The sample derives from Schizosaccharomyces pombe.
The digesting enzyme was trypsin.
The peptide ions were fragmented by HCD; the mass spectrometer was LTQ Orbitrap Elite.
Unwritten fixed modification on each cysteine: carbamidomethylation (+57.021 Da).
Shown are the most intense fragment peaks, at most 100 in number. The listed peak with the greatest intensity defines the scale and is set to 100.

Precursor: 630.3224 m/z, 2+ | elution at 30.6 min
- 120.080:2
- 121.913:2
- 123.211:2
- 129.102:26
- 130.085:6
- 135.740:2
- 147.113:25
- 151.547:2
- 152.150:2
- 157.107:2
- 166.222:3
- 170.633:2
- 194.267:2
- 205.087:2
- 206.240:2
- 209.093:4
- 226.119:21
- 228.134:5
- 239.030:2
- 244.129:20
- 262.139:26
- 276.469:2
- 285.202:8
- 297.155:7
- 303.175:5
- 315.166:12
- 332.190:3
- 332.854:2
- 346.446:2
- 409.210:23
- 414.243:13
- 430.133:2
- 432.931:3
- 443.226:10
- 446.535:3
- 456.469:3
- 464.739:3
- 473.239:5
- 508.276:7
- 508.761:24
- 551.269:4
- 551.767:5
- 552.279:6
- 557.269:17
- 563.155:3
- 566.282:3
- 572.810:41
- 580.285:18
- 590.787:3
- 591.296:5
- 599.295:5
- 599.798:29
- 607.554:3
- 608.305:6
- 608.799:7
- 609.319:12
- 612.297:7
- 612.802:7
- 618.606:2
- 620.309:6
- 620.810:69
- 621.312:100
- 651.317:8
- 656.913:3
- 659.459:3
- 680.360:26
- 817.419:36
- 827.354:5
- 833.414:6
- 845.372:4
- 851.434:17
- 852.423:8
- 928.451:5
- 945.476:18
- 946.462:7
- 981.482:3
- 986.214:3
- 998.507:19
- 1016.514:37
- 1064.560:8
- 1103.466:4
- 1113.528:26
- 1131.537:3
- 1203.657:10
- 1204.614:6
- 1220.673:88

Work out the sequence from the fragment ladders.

Precursor at m/z 630.3224 and 2+, hence neutral mass 1258.630 Da.

y series (read from the C-terminus; start 19.018, water plus a proton):
y1 147.113: +128.095 = K
y2 262.139: +115.026 = D
y3 409.210: +147.071 = F
y4 508.276: +99.066 = V
y5 609.319: +101.043 = T
y6 680.360: +71.041 = A
y7 817.419: +137.059 = H
y8 945.476: +128.057 = Q
y9 1016.514: +71.038 = A
MH+ minus the last y ion: 243.12 = a gap, perhaps D + K, or R + S

b series, read from the N-terminus, beginning at a proton (1.007):
b2 244.129: +243.122 = a gap, perhaps D + K, or R + S
b3 315.166: +71.037 = A
b4 443.226: +128.060 = Q
b5 580.285: +137.059 = H
b6 651.317: +71.032 = A
b8 851.434: +200.117 = a gap, perhaps L/I + S, or T + V
b9 998.507: +147.073 = F
b10 1113.528: +115.021 = D
From the last b ion to the whole peptide (MH+, less water): 128.10 = K

These singly charged ions give only part of the sequence: [gap 243.122]AQHATVFDK.

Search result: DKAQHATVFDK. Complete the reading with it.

Gap 243.122 -> DK (243.122)
Calculated mass 1258.631 Da; observed 1258.630 Da.

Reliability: 99%
Assignments: 120.080 = imm. F, 129.102 = y1-H2O, 130.085 = y1-NH3, 147.113 = y1, 226.119 = b2-H2O, 244.129 = b2, 262.139 = y2, 297.155 = b3-H2O, 315.166 = b3, 409.210 = y3, 443.226 = b4, 473.239 = y8++, 508.276 = y4, 508.761 = y9++, 557.269 = b10++, 572.810 = y10++, 580.285 = b5, 609.319 = y5, 621.312 = parent-H2O++, 651.317 = b6, 680.360 = y6, 817.419 = y7, 851.434 = b8, 928.451 = y8-NH3, 945.476 = y8, 981.482 = b9-NH3, 998.507 = b9, 1016.514 = y9, 1113.528 = b10